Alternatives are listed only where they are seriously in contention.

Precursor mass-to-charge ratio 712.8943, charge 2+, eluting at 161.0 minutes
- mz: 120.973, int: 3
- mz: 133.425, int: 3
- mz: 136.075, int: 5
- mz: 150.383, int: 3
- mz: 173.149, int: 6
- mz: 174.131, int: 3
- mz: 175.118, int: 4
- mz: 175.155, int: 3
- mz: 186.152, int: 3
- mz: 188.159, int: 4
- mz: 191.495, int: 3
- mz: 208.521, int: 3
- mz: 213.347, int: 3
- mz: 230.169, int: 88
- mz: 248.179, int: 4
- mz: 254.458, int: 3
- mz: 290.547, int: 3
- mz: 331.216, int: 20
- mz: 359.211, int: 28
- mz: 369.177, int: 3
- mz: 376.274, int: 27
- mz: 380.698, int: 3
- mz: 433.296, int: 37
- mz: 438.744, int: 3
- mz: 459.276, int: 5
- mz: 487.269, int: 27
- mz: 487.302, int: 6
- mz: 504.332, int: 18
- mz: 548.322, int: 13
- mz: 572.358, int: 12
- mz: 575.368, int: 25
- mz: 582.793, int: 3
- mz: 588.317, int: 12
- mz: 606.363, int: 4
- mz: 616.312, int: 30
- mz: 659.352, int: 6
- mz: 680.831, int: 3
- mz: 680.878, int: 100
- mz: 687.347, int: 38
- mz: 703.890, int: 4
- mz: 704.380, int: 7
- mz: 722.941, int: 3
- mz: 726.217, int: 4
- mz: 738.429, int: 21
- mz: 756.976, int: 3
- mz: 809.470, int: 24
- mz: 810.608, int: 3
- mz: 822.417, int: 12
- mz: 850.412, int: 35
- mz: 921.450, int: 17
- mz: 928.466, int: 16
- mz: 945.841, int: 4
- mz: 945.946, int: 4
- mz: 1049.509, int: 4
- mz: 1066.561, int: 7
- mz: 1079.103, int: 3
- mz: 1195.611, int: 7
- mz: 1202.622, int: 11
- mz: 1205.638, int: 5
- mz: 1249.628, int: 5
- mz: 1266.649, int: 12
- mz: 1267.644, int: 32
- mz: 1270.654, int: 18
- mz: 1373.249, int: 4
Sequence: [TMT6plex]-EQEAYAQK[TMT6plex] (confidence 99%)
PTMs: a TMT 6/10/11-plex tag on the N-terminus and a TMT 6/10/11-plex tag on K8; Elemental formula: C57[13C]8H103N13[15N]2O20; Calculated monoisotopic mass: 1423.7713 Da; Precursor error: +1.9 ppm; Intensity explained: 56%; Backbone bonds with an ion: 7 of 7; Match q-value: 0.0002; Protein's organism: Chlamydomonas reinhardtii
Fragment ions:
  230.169 intact tag
  687.347 b4
  850.412 b5
  616.312 b3
  359.211 b1
  376.274 y1
  487.269 b2
  575.368 y3
  809.470 y5
  738.429 y4
  331.216 a1
  504.332 y2
  921.450 b6
  822.417 a5
  588.317 a3
  704.380 precursor-17^2
  1066.561 y7
  487.302 y2-17
  659.352 a4
  459.276 a2
  136.075 imm. Y
  703.890 precursor-18^2
  1049.509 b7

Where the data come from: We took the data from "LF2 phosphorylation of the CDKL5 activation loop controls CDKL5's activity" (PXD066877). Sampled organism(s): Chlamydomonas reinhardtii. Recorded for this sample: method: TMT 6-plex, Q Exactive Plus. Proteolysis was carried out with trypsin. How were the ions fragmented? By HCD.